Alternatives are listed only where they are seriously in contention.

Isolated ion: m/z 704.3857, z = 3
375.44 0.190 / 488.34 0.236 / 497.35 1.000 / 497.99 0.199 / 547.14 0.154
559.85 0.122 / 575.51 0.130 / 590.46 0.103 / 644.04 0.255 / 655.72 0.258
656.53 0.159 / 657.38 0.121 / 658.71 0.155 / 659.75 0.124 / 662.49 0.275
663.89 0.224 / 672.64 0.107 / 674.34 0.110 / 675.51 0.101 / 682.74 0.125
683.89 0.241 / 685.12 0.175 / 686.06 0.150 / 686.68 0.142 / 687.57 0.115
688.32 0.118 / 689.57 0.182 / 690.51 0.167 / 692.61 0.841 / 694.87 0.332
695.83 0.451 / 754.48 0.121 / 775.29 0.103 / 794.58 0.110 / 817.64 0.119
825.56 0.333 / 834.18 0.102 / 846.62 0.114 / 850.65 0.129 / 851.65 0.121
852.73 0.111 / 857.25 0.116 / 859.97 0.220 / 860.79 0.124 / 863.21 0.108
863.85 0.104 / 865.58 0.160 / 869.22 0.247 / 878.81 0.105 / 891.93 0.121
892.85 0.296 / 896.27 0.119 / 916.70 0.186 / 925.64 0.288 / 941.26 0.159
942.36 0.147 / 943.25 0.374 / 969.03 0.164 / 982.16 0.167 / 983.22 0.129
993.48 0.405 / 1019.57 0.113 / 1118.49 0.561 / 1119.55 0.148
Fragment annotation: y3 375.44; y4 488.34; y5 575.51; y6 662.49; y7 825.56; y9 993.48; y9 2+ 497.35; y10 2+ 547.14; y14 2+ 754.48; y16 2+ 892.85; y17 2+ 943.25; b9 1019.57; b10 1118.49; b10 2+ 559.85; b12 2+ 644.04; b16 2+ 869.22; b17 2+ 925.64; b18 2+ 969.03; b10 M+1 1119.55
Ranked matches:
1. LLTYLKGN[Deamidated]DVPAYSSLISR, probability 0.95
Mods: deamidation on N8 | Calculated monoisotopic mass: 2110.1310 Da | Precursor error: +2.0 ppm | Matched intensity: 42% | Bond coverage: 12 of 18 | Precursor neutral mass: 2110.135 Da

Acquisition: The study's record names Bathymodiolus thermophilus and Bathymodiolus azoricus. Experimental condition: material: gill tissue. The digesting enzyme was trypsin. Expect fragment mass errors of up to 0.5 m/z.